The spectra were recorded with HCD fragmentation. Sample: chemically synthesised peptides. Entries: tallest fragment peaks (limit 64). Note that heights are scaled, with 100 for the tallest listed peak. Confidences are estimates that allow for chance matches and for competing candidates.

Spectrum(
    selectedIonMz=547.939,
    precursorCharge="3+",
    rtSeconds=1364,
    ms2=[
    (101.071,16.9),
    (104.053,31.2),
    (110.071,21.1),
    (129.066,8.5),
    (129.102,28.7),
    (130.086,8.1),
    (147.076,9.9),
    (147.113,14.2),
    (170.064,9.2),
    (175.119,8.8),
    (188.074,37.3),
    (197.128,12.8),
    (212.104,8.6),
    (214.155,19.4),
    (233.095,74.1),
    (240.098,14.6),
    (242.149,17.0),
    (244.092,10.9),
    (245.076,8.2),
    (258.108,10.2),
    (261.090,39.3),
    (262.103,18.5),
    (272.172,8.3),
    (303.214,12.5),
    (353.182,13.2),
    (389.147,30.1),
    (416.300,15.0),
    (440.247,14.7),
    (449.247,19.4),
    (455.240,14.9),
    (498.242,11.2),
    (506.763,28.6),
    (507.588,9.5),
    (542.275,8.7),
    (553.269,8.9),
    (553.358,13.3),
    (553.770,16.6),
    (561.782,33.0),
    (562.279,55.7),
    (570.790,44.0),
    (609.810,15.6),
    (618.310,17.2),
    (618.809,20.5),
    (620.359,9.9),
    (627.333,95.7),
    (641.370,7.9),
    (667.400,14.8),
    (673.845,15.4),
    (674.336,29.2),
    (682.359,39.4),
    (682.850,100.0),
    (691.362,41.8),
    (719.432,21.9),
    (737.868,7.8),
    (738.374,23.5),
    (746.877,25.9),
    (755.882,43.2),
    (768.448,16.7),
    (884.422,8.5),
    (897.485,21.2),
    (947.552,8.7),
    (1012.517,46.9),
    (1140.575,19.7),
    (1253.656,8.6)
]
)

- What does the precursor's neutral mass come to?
  Subtract 1.00728 from the m/z and multiply the result by 3: 1640.795 Da.

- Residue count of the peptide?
  The peptide is 13 residues long.

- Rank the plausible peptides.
  1. MEQLQDETNHLRK, confident

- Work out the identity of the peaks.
  y1 = 147.11 | y2 = 303.21 | y3 = 416.30 | y4 = 553.36 | y5 = 667.40 | y6 = 768.45 | y7 = 897.49 | y7++ = 449.25 | y8 = 1012.52 | y8++ = 506.76 | y9 = 1140.58 | y9++ = 570.79 | y10 = 1253.66 | y10++ = 627.33 | y11++ = 691.36 | y12++ = 755.88 | b2 = 261.09 | b3 = 389.15 | y1-H2O = 129.10 | y1-NH3 = 130.09 | y7-H2O++ = 440.25 | y8-NH3++ = 498.24 | y9-H2O++ = 561.78 | y9-NH3++ = 562.28 | y11-H2O++ = 682.36 | y11-NH3++ = 682.85 | y12-H2O++ = 746.88 | a2 = 233.10 | internal-QL-CO = 214.16 | internal-EQ-H2O = 240.10 | internal-QL = 242.15 | internal-QD = 244.09 | internal-DE = 245.08 | internal-EQ = 258.11 | Imm-Q = 101.07 | Imm-M = 104.05 | Imm-H = 110.07